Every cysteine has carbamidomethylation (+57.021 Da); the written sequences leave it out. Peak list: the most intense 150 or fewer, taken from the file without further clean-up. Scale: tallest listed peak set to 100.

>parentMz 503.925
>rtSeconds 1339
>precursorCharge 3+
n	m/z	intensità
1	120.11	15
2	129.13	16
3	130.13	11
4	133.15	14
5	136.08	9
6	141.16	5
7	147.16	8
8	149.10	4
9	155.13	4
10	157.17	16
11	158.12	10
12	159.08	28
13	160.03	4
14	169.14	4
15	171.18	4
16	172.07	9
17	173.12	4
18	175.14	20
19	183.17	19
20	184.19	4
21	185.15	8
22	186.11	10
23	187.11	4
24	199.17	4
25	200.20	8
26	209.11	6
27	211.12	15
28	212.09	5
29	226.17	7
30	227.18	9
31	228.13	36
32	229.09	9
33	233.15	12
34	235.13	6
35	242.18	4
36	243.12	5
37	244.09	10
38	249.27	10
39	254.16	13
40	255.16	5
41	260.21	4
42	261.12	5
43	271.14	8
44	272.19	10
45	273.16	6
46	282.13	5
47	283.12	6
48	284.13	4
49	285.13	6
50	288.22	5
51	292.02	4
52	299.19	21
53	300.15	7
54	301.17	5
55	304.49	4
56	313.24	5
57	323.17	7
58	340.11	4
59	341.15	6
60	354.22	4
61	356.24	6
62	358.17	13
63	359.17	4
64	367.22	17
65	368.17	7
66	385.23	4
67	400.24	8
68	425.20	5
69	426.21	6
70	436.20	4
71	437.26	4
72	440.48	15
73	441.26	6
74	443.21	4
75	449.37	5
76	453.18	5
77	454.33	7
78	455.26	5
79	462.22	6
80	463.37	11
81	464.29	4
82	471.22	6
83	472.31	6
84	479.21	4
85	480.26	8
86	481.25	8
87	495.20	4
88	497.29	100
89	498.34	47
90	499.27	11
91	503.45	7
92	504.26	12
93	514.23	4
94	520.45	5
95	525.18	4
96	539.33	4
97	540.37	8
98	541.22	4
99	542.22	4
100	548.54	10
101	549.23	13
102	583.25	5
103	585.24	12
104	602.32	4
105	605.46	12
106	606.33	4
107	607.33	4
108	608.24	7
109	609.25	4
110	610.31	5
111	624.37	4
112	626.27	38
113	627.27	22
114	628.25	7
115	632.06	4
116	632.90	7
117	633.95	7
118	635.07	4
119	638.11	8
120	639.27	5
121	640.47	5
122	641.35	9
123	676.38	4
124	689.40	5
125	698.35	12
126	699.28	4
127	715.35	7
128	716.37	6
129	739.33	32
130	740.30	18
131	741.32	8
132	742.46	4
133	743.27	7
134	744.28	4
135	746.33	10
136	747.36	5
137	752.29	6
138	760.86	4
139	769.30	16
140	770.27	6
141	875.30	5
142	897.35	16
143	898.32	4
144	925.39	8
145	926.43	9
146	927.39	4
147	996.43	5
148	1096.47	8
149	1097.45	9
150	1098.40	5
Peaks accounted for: y(1) 175.14 | y(2) 288.22 | y(3) 425.20 | y(4) 585.24 | y(5) 698.35 | y(6) 769.30 | y(7) 897.35 | y(8) 996.43 | y(9)²⁺ 548.54 | y(10)²⁺ 605.46 | b(2) 244.09 | b(5) 514.23 | b(9) 925.39 | b(9)²⁺ 463.37 | y(2)-NH3 271.14 | y(5) 13C 699.28 | y(6) 13C 770.27 | y(7) 13C 898.32
Putative peptide: DQGNVVQALCHLR
Match confidence: 99%
Not ruled out: none
Mods: only the fixed ones | Chemical formula: C62H104N22O20S | Bonds covered: 11 of 12 | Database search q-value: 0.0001 | Precursor neutral mass: 1508.753 Da | Residues whose order the peaks leave open: D1-Q2

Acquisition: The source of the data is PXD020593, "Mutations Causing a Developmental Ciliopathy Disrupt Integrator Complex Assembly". Species in the dataset: Drosophila melanogaster and Homo sapiens. The study identifies INTS13 germline variants in families with an oral-facial-digital ciliopathy and tests how they affect Integrator complex assembly. These runs are affinity pull-downs from nuclear extracts of S2 cells expressing tagged wild-type INTS13, the two patient-derived INTS13 variants, or INTS15, compared with control pull-downs, to identify co-purifying Integrator subunits. Experimental condition: strain: S2. The proteins were cleaved with trypsin. The spectra were recorded on Orbitrap Fusion. The fragment scans are low resolution (about ±0.5 m/z).